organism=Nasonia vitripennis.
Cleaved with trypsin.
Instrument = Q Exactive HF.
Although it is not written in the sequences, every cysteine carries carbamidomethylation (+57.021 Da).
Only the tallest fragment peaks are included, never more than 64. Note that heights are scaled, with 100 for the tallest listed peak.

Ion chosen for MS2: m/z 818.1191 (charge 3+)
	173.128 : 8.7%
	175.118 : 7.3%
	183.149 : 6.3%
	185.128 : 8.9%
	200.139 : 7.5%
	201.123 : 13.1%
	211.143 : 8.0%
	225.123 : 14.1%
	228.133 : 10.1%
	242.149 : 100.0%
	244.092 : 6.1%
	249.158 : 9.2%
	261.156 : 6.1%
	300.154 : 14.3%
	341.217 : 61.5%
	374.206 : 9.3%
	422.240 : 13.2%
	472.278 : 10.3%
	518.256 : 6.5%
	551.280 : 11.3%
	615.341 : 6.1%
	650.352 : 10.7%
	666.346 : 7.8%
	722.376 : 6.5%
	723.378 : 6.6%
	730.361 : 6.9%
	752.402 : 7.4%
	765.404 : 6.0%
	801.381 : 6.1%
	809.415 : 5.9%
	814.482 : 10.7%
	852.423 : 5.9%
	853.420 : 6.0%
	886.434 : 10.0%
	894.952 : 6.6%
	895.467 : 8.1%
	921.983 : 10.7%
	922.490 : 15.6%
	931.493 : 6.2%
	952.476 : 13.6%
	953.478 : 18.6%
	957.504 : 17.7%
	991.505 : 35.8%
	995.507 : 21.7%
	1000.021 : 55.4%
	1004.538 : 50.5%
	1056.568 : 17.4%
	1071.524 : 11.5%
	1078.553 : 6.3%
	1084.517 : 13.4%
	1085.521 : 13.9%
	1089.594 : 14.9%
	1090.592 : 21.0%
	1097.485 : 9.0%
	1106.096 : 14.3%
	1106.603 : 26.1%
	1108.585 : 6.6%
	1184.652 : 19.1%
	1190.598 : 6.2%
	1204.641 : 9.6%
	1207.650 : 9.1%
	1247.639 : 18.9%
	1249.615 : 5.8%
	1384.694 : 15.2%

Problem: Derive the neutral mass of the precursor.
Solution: 2451.335 Da, where the mass equals 3 times (m/z − 1.00728).

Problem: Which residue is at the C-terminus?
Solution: Lysine, K.

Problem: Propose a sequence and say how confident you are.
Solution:
* IQVLPLYLQHGWPGSIVEFQK (confidence 99%)

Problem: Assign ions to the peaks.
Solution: 422.240 y3, 551.280 y4, 650.352 y5, 1004.538 y9, 1247.639 y11, 1384.694 y12, 894.952 y15 2+, 1000.021 y17 2+, 1056.568 y18 2+, 1106.096 y19 2+, 242.149 b2, 341.217 b3, 1089.594 b19 2+, 886.434 y15-NH3 2+, 991.505 y17-NH3 2+, 225.123 b2-NH3, 173.128 internal-SI-CO, 183.149 internal-LP-CO, 200.139 internal-QV-CO, 201.123 internal-SI, 211.143 internal-LP, 228.133 internal-QV, 374.206 internal-PLY, 752.402 internal-PLYLQH, 1106.603 y19 2+ 13C